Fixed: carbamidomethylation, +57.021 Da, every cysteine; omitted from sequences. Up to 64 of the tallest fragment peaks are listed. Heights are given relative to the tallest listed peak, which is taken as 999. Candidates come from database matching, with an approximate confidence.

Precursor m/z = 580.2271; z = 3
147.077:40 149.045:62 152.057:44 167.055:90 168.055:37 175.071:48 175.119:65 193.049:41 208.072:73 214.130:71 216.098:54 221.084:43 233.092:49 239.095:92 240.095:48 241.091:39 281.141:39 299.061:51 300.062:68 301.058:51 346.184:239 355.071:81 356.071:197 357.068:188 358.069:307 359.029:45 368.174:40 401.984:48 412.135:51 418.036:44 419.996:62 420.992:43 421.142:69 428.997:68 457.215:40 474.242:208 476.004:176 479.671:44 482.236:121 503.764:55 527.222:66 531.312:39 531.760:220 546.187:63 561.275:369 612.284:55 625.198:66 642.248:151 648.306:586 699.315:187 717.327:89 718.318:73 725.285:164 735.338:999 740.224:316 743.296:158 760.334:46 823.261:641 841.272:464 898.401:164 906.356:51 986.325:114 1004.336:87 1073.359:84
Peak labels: y1 +R 175.12; y3 +GN 346.18; y4 +Q 474.24; y5 +S 561.28; y5++ 281.14; y6 +S 648.31; y7 +S 735.34; y7++ 368.17; y8 +Y 898.40; b2 +RG 214.13; b5 +S[Phospho]ED 625.20; b6 +D 740.22; b7 +T 841.27; b7++ 421.14; b8 +Y 1004.34; b9++ +S 546.19; y4-NH3 457.22; y7-H2O 717.33; y7-NH3 718.32; b5-H3PO4 527.22; b6-H3PO4 642.25; b7-H3PO4 743.30; b7-H2O 823.26; b7-H2O++ 412.14; b8-H3PO4 906.36; b8-H2O 986.33; b9-H2O 1073.36; SS-CO internal 147.08; SS internal 175.07; SQ internal 216.10
Match: RGS[Phospho]EDDTYSSSQGNR 99%
Mods: phosphorylation on S3
Molecular formula: C63H100N23O33P
Intensity explained: 65%

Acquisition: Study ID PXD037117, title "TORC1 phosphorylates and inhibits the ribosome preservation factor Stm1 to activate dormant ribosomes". The study covers Saccharomyces cerevisiae and Homo sapiens. Spectra were acquired on Orbitrap Fusion Lumos.